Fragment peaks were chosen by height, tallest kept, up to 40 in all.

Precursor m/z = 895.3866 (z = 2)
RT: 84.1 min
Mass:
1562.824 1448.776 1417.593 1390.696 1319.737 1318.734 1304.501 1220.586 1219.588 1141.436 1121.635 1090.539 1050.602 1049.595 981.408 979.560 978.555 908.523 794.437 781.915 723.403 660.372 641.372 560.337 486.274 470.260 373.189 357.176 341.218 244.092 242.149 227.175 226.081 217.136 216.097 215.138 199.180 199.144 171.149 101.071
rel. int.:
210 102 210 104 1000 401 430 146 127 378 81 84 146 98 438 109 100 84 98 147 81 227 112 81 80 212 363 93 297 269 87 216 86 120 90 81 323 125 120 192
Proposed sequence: MLQIYC(cam)PYC(cam)QEER (good)
Elemental formula: C76H116N20O24S3 | Monoisotopic mass: 1788.7633 Da | Mass error: -2.6 ppm | Intensity explained: 29% | Backbone bonds with an ion: 4 of 12 | Source protein: Sarcosine oxidase delta subunit (soxD1, Q1MBS0)
Assigned peaks:
m/z 101.071: Q immonium
m/z 217.136: a2
m/z 373.189: b3
m/z 486.274: b4
m/z 981.408: y7
m/z 1141.436: y8
m/z 1304.501: y9
m/z 1417.593: y10

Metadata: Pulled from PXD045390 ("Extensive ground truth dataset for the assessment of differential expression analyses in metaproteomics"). The protein sample was treated with trypsin for digestion. These are HCD spectra acquired on Orbitrap Exploris 480.